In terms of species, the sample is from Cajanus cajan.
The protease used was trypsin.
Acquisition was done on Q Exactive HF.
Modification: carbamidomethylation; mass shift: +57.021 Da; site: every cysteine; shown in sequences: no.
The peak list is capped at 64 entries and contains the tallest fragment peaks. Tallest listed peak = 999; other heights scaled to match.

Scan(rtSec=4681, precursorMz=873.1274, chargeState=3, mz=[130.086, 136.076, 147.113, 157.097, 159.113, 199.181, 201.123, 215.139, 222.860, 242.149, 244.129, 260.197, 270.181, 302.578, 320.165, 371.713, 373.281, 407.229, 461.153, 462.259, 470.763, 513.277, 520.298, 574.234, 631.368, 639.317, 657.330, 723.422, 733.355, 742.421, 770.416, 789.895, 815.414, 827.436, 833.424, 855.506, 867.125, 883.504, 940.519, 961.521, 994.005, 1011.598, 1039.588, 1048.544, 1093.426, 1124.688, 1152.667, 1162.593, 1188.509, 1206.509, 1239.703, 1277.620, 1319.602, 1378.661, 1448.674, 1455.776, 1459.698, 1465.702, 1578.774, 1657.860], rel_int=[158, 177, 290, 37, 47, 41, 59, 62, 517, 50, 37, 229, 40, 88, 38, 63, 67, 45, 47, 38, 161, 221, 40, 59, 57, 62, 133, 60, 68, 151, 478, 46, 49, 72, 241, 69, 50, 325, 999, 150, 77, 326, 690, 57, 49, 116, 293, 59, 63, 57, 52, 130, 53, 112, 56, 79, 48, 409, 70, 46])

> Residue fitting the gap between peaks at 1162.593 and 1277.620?
That is a gap of 115.027, so it matches aspartate (D) (residue mass 115.027).

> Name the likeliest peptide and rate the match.
LRQDGSLIGVLSTDNSKSDEELLK
ID confidence: 0.99

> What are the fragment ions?
130.086 [y1-NH3]; 147.113 [y1]; 157.097 [int. GV]; 201.123 [int. SL]; 260.197 [y2]; 270.181 [int. IGV]; 320.165 [b6-H2O^2+]; 373.281 [y3]; 461.153 [int. SDEE]; 470.763 [b9^2+]; 513.277 [b4]; 520.298 [b10^2+]; 631.368 [y5]; 639.317 [y11^2+]; 657.330 [b6]; 733.355 [y13^2+]; 742.421 [a7]; 770.416 [b7]; 789.895 [y14^2+]; 815.414 [y7-H2O]; 833.424 [y7]; 855.506 [a8]; 867.125 [prec-H2O^3+]; 883.504 [b8]; 940.519 [b9]; 961.521 [y8]; 994.005 [b19^2+]; 1011.598 [a10]; 1039.588 [b10]; 1048.544 [y9]; 1152.667 [b11]; 1162.593 [y10]; 1239.703 [b12]; 1277.620 [y11]; 1378.661 [y12]; 1448.674 [y13-NH3]; 1455.776 [b14]; 1465.702 [y13]; 1578.774 [y14]

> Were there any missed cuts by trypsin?
The chain stayed uncut after R2 and K17, which makes 2.

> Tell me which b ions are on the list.
b4, b6, b7, b8, b9, b10, b11, b12, b14 and b19.

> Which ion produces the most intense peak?
m/z: 940.519 | Ion: b9 | Description: the first 9 residues (LRQDGSLIG), charge 1+

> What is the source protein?
Carbamoyl phosphate synthase small chain, chloroplastic (KK1_008593, A0A151TQT1), residues 168 to 191.